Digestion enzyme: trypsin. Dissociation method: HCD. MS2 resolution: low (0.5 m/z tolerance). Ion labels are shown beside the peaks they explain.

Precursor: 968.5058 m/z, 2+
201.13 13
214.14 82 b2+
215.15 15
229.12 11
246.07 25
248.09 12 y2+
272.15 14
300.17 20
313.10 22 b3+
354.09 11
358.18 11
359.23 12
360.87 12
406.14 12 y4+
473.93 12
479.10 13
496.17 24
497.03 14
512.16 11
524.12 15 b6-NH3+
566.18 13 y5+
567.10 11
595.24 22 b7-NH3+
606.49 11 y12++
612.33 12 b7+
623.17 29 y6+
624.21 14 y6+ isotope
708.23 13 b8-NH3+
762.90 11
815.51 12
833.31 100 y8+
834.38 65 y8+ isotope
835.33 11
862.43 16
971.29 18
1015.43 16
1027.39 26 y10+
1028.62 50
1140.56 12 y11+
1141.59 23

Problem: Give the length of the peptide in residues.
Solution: Residues: 20.

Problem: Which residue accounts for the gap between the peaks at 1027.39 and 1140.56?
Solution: Observed difference: 113.17. Matching residue: leucine or isoleucine (L/I). Residue mass: 113.08.

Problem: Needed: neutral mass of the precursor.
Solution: 1934.997 Da, obtained as 2 × (m/z − 1.00728).

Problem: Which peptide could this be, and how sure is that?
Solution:
1) VNVNGGAIALGHPLGC(cam)TGTK - very high, 99%

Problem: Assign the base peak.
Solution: The peak at m/z 833.31 comes from y8+, that is, the last 8 residues (PLGCTGTK), charge 1+.

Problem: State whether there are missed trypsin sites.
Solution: None were missed.

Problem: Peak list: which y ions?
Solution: y2, y4, y5, y6, y8, y10, y11 and y12.